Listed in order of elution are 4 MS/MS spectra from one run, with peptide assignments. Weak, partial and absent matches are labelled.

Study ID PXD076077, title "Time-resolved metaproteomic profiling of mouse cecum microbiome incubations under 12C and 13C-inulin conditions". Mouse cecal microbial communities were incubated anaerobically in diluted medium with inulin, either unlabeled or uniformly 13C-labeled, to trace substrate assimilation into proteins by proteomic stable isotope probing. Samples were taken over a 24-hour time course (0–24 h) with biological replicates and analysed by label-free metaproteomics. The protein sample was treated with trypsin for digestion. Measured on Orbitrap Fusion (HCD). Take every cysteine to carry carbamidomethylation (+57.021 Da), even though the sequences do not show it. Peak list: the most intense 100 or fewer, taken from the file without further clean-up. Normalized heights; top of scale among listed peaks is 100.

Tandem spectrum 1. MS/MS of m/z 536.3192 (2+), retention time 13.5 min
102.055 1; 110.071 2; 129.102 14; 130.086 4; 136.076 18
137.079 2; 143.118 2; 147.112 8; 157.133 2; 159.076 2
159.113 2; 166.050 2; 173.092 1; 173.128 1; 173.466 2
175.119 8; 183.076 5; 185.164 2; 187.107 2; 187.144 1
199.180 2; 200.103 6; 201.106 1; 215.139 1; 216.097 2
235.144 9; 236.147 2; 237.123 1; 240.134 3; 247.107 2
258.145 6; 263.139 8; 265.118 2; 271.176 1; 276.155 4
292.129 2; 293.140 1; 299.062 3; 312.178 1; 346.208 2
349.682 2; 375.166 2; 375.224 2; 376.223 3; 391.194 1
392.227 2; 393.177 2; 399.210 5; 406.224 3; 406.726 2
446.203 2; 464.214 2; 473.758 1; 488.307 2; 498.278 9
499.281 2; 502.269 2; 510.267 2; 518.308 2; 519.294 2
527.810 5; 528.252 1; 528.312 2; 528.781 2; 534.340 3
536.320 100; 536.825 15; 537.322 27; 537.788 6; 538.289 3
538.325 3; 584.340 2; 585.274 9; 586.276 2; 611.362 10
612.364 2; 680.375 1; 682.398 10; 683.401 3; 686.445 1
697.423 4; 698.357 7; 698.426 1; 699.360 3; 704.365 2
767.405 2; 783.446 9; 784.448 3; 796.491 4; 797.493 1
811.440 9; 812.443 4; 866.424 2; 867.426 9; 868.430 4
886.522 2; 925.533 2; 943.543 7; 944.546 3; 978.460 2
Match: unknown
Seems to contain ions of: YVIIGHSER, 2+, precursor 537.29. Ions: y1 175.119, b2 263.139, b3 376.223, y3 391.194, y4 528.252, y5 585.274, y6 698.357, y7 811.440

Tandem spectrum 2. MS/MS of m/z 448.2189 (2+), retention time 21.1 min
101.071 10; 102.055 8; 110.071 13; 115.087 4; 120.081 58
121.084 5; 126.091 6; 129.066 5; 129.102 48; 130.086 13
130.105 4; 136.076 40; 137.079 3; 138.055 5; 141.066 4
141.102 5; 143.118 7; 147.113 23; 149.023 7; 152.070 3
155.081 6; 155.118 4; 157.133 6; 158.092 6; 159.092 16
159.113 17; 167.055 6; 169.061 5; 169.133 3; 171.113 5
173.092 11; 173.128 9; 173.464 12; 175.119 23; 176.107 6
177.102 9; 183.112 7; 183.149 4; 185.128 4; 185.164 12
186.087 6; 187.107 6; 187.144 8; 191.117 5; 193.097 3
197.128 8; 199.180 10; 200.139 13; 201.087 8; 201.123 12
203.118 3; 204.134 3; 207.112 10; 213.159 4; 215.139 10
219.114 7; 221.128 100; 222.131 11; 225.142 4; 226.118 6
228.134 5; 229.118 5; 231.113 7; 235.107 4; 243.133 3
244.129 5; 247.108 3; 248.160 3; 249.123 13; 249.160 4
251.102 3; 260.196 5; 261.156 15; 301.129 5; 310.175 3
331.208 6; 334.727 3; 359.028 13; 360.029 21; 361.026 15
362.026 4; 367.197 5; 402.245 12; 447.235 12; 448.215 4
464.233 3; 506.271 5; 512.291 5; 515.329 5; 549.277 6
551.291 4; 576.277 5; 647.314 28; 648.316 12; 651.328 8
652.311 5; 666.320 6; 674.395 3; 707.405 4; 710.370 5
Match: TFAEWNK, probability 30%; alternatively anything else, probability 70%
Marked peaks:
147.113	y1
261.156	y2
576.277	y4
647.314	y5
249.123	b2
129.102	y1-H2O
130.086	y1-NH3
244.129	y2-NH3
231.113	b2-H2O
221.128	a2
448.215	prec^2
102.055	immonium E
120.081	immonium F
159.092	immonium W
121.084	immonium F M+1
130.105	y1-H2O M+1
222.131	a2 M+1
648.316	y5 M+1

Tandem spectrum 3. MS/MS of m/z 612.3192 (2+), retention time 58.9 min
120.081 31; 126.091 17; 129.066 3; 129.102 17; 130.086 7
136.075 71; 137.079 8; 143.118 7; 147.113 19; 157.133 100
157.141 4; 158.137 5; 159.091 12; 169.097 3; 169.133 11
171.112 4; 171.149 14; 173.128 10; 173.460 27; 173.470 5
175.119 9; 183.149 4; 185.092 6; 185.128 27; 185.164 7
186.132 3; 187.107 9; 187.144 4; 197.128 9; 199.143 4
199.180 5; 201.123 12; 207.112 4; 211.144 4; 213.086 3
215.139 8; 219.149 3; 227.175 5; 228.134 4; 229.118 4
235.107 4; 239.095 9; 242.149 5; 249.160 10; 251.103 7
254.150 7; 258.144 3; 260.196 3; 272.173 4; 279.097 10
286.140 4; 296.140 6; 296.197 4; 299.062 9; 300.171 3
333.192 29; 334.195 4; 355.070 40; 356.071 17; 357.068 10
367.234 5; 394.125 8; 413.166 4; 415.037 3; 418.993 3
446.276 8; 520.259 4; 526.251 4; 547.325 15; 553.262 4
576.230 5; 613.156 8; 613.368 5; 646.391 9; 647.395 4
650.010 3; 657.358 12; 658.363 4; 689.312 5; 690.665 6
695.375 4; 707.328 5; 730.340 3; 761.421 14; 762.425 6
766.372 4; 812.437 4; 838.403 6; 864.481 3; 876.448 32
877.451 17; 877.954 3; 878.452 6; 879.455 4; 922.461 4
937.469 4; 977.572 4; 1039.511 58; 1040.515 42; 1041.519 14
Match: unidentified

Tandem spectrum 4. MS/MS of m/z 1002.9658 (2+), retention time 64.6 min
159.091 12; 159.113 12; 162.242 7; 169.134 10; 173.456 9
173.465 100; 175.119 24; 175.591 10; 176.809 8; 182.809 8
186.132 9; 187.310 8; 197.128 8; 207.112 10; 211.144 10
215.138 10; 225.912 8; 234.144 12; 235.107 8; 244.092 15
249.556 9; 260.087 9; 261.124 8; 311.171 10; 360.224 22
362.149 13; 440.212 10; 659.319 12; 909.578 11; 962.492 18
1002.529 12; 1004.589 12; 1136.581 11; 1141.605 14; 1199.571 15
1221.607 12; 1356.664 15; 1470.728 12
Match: none found